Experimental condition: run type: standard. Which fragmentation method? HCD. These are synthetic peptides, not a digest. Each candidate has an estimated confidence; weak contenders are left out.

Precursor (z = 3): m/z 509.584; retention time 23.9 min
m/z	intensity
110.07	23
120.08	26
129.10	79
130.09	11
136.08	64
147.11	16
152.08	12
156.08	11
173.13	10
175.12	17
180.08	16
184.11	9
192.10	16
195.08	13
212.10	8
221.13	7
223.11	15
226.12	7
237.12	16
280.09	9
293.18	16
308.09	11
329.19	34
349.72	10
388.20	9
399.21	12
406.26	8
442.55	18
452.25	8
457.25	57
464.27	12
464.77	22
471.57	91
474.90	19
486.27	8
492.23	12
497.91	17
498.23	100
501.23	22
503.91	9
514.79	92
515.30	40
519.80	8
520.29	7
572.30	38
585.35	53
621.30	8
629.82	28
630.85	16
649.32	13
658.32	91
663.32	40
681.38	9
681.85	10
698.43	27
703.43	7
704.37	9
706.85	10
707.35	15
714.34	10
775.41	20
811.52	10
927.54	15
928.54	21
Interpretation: NPGDDGC[Carbamidomethyl]LLKQGPR
How sure: 0.99
Other possibilities: none found
Mods: carbamidomethylation on C7; Intensity explained: 45%; Measured neutral mass: 1525.730 Da
Marked peaks:
175.12 y1
329.19 y3
457.25 y4
585.35 y5
293.18 y5^2
698.43 y6
349.72 y6^2
811.52 y7
406.26 y7^2
486.27 y8^2
514.79 y9^2
572.30 y10^2
629.82 y11^2
658.32 y12^2
706.85 y13^2
471.57 y13^3
212.10 b2
621.30 y11-NH3^2
649.32 y12-H2O^2
195.08 b2-NH3
184.11 a2
503.91 p-NH3^3
707.35 y13^2 M+1